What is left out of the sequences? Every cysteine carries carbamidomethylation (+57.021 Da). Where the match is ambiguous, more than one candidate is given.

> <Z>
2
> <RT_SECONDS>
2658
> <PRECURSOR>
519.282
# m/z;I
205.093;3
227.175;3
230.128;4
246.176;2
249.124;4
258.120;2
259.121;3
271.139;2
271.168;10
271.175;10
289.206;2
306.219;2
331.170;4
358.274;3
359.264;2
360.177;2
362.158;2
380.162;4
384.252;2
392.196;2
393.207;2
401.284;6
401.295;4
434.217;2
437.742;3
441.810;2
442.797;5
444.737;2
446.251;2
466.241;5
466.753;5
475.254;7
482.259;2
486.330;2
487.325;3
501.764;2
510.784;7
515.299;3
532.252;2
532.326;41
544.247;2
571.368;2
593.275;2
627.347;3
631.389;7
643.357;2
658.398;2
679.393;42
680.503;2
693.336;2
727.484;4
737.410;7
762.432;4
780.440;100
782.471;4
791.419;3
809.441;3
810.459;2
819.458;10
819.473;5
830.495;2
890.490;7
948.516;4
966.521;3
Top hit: AWTFMILR (firm)
Mods: none | Elemental formula: C50H76N12O10S | Monoisotopic mass: 1036.5528 Da | Explained intensity: 61% | Precursor neutral mass: 1036.549 Da
Marked peaks: 780.440 (y6); 679.393 (y5); 532.326 (y4); 271.175 (y2-NH3); 475.254 (y7-NH3 2+); 401.284 (y3); 331.170 (a3); 380.162 (int(TFM)); 948.516 (y7-H2O); 230.128 (a2); 249.124 (int(TF)); 762.432 (y6-H2O); 966.521 (y7); 515.299 (y4-NH3); 227.175 (int(IL)); 392.196 (int(FMI)); 258.120 (b2)

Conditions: Species of origin: Caulobacter vibrioides NA1000. Recorded for this sample: strain: NA1000; material: whole cells. Cleavage enzyme: trypsin. Acquired on timsTOF Pro.